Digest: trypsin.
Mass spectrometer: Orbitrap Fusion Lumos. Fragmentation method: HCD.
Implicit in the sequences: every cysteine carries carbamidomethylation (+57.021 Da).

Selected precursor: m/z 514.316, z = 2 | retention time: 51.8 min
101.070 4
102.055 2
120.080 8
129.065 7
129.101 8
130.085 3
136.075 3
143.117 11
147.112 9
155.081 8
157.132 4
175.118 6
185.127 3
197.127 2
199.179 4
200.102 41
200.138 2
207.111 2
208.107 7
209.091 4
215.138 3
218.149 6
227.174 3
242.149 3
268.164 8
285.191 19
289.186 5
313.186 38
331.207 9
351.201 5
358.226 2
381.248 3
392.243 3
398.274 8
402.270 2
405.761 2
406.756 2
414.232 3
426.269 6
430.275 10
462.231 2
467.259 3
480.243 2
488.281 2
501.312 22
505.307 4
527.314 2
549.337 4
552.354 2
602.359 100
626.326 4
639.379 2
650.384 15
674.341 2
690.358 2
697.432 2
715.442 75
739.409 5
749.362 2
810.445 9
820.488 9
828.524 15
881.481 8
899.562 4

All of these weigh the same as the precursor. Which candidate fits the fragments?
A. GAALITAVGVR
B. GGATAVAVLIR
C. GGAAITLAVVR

A, i.e. GAALITAVGVR. Matching the b and y ions to the spectrum gives 14 for A, 1 for B and 1 for C.

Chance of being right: 99%
Peak identities: a2 (101.070), b2 (129.065), int(AL-CO) (157.132), y1 (175.118), int(AL) (185.127), int(IT-H2O) (197.127), int(LI-CO) (199.179), b3 (200.102), int(IT) (215.138), int(LI) (227.174), a4 (285.191), b4 (313.186), y3 (331.207), y7²⁺ (358.226), a5 (398.274), y8-H2O²⁺ (405.761), b5 (426.269), y4 (430.275), y5 (501.312), precursor-H2O²⁺ (505.307), b6 (527.314), y6 (602.359), y7 (715.442), y8 (828.524), y9 (899.562)